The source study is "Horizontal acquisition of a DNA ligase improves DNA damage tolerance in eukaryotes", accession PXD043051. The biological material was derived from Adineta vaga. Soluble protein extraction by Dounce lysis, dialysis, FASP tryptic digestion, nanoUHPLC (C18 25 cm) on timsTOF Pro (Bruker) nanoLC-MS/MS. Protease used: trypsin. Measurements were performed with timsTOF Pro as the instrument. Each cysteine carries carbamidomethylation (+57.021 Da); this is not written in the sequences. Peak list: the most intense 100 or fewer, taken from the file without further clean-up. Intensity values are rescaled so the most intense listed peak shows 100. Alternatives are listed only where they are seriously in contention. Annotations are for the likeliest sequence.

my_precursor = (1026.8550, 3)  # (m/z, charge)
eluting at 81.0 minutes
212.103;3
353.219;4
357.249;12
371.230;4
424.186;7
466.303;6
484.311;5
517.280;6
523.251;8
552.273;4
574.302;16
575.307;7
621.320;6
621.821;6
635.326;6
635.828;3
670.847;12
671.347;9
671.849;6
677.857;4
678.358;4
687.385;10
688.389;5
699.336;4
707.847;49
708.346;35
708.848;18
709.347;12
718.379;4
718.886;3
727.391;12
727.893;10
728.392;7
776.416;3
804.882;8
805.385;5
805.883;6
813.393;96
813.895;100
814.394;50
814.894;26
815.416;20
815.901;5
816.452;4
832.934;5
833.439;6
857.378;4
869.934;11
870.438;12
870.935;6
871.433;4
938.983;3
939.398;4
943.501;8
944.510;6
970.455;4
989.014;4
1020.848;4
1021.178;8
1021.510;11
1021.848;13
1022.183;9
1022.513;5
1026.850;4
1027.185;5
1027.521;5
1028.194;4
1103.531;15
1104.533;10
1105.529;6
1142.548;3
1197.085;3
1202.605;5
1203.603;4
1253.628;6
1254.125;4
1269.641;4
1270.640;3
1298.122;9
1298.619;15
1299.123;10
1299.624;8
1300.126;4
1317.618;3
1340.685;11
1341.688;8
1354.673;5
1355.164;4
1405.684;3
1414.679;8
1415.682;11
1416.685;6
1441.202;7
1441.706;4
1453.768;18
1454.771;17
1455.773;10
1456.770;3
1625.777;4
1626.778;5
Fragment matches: 813.895 is y14^2 isotope; 813.393 is y14^2; 814.394 is y14^2 2nd isotope; 707.847 is y12^2; 708.346 is y12^2 isotope; 814.894 is y14^2 3rd isotope; 708.848 is y12^2 2nd isotope; 1453.768 is b14; 1454.771 is b14 isotope; 574.302 is y5; 1298.619 is y23^2 isotope; 1103.531 is y9; 1021.848 is parent-H2O^3 3rd isotope; 357.249 is y3; 709.347 is y12^2 3rd isotope; 727.391 is b14^2; 670.847 is b13^2; 870.438 is y15^2 isotope; 1021.510 is parent-H2O^3 2nd isotope; 1340.685 is b13; 869.934 is y15^2; 1415.682 is y12 isotope; 1104.533 is y9 isotope; 1455.773 is b14 2nd isotope; 1299.123 is y23^2 2nd isotope; 727.893 is b14^2 isotope; 687.385 is y6; 1298.122 is y23^2; 671.347 is b13^2 isotope; 523.251 is PNPDV internal; 804.882 is y14-NH3^2; 1414.679 is y12; 943.501 is y8; 1299.624 is y23^2 3rd isotope; 1021.178 is parent-H2O^3 isotope; 1341.688 is b13 isotope; 728.392 is b14^2 2nd isotope; 424.186 is PNPD internal; 575.307 is y5 isotope; 870.935 is y15^2 2nd isotope; 517.280 is y4; 1416.685 is y12 2nd isotope; 1105.529 is y9 2nd isotope; 466.303 is b5-H2O; 671.849 is b13^2 2nd isotope; 635.326 is b12^2; 805.883 is y14-NH3^2 2nd isotope; 944.510 is y8 isotope; 833.439 is b16^2 isotope; 1626.778 is y14 isotope; 1202.605 is y10; 688.389 is y6 isotope; 832.934 is b16^2; 1354.673 is y24^2; 1027.521 is parent^3 2nd isotope; 484.311 is b5; 1027.185 is parent^3 isotope; 805.385 is y14-NH3^2 isotope; 1020.848 is parent-H2O^3; 699.336 is y12-NH3^2; 552.273 is y9^2; 1026.850 is parent^3; 718.379 is b14-H2O^2; 371.230 is b4; 1269.641 is b12; 1625.777 is y14; 871.433 is y15^2 3rd isotope; 1355.164 is y24^2 isotope; 1203.603 is y10 isotope; 353.219 is b4-H2O; 1456.770 is b14 3rd isotope; 718.886 is b14-H2O^2 isotope; 1317.618 is y11; 635.828 is b12^2 isotope; 1270.640 is b12 isotope; 938.983 is b18^2; 212.103 is PN internal
Likeliest peptide: VVATIGTIDHDFALPNPDVCQQLGCPLK (99%)
Precursor mass error: +3.8 ppm
Share of listed intensity explained: 88%
Backbone bonds with an ion: 14 of 27
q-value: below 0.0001